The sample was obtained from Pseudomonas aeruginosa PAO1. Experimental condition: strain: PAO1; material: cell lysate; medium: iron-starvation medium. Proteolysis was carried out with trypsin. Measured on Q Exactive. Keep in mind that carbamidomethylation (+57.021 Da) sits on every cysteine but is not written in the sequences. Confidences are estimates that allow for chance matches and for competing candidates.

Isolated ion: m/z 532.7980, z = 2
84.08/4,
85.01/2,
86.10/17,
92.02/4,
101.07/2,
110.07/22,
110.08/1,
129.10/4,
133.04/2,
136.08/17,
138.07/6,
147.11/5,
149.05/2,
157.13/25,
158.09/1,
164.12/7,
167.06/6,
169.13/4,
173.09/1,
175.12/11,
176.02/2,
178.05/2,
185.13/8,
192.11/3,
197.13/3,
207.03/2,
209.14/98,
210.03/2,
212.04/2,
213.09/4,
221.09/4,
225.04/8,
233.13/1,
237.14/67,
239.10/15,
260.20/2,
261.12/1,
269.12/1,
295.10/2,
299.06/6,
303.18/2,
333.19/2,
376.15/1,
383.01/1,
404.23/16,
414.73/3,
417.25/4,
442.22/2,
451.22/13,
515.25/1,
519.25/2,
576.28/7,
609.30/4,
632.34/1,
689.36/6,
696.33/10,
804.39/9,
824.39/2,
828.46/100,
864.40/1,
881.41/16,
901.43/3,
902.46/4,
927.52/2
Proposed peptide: HVPVLDTGAR
Posterior probability: 0.99
Competing matches: -
PTMs: none
Formula: C46H77N15O14
Calculated monoisotopic mass: 1063.5774 Da
Error: +3.8 ppm
Intensity explained: 60%
Cleavages seen: 7 of 9
Protein: Sulfate-binding protein (sbp, Q9I6K7)
Taxon: Pseudomonas aeruginosa
Precursor neutral mass: 1063.581 Da
Residues the ladder does not order: P3-V4, G8-A9
Peak annotations: y8 = 828.46; a2 = 209.14; b2 = 237.14; imm. H = 110.07; imm. L/I = 86.10; y4 = 404.23; y1 = 175.12; internal VP-CO = 169.13; y8^2 = 414.73; internal VP = 197.13; y5 = 519.25; y3 = 303.18; y9 = 927.52; y6 = 632.34; y1-NH3 = 158.09
Probably co-isolated: AIGQSFESAR (2+, m/z 533.27): b2 = 185.13; y3 = 333.19; y5 = 609.30; y6 = 696.33; y7 = 824.39; y8 = 881.41